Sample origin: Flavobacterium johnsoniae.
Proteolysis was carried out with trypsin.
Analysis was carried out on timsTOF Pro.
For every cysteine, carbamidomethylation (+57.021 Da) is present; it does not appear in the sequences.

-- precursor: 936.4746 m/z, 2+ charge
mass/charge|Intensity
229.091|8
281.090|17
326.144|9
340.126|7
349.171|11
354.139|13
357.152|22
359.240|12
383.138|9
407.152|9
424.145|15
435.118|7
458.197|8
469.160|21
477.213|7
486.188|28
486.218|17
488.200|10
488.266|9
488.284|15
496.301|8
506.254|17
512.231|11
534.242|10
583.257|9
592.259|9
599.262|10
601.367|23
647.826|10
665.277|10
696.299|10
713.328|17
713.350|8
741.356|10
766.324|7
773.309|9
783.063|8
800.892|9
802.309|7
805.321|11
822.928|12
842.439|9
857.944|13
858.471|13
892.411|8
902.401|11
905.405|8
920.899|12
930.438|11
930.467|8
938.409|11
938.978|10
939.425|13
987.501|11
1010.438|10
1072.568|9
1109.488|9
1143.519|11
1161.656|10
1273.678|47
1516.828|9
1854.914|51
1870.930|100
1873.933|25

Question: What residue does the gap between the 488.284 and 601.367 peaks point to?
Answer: The separation is 113.083, consistent with leucine or isoleucine (L/I) at residue mass 113.084.

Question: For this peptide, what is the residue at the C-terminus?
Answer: The residue is arginine (R).

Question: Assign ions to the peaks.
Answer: y3 = 359.240, y4 = 488.284, y5 = 601.367, y7 = 858.471, y11 = 1273.678, b2 = 229.091, b3 = 357.152, b6 = 713.328, b3-NH3 = 340.126, b6-NH3 = 696.299

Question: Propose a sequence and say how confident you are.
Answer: NNQELNSTLQEIEIAR, very strong